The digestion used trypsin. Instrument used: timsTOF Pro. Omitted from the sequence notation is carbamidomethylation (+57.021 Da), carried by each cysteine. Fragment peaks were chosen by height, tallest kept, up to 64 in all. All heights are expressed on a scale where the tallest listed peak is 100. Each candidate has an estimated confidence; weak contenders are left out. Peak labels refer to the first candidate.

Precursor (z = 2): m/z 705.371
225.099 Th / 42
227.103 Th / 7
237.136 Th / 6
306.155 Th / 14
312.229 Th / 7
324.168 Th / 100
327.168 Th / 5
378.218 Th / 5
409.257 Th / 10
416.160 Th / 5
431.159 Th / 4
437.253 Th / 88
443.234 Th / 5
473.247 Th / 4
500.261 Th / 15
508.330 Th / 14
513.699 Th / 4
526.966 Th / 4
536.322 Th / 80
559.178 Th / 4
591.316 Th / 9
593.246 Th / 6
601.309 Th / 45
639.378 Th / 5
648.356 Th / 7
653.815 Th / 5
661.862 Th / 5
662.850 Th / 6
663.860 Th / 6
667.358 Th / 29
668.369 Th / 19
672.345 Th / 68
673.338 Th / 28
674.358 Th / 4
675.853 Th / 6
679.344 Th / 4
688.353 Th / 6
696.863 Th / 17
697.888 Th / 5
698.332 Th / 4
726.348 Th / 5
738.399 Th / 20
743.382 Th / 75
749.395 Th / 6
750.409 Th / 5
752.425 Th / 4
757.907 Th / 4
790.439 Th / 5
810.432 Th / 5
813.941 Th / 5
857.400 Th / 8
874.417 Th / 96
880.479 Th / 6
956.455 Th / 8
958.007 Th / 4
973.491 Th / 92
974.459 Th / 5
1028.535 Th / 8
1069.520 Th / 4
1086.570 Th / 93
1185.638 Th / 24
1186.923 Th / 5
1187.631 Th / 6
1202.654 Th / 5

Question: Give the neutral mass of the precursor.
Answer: Take the m/z, subtract 1.00728, multiply what remains by 2, and you get 1408.727 Da.

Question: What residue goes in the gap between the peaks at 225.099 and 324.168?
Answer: The two peaks differ by 99.069; this matches valine (V), residue mass 99.068.

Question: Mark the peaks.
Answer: y4+ (500.261) | y5+ (601.309) | y6+ (672.345) | y7+ (743.382) | y8+ (874.417) | y9+ (973.491) | y10+ (1086.570) | y11+ (1185.638) | y12++ (661.862) | b2+ (225.099) | b3+ (324.168) | b4+ (437.253) | b5+ (536.322) | b6+ (667.358) | b7+ (738.399) | y7-NH3+ (726.348) | y8-NH3+ (857.400) | y9-NH3+ (956.455) | b3-H2O+ (306.155) | a4+ (409.257) | a5+ (508.330) | p-NH3++ (696.863) | int. HV (237.136) | int. VIV (312.229) | int. ATNR (443.234)

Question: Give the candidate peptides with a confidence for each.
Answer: SHVIVMAATNRPN
Confidence: firm, 99%

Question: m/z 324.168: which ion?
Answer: Peak m/z 324.168 -> b3+: the first 3 residues (SHV), charge 1+.

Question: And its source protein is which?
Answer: vesicle-fusing ATPase (EDS130_LOCUS25539, A0A814WHL4, Adineta ricciae), residues 340 to 352; number of other genes with the same peptide: 11.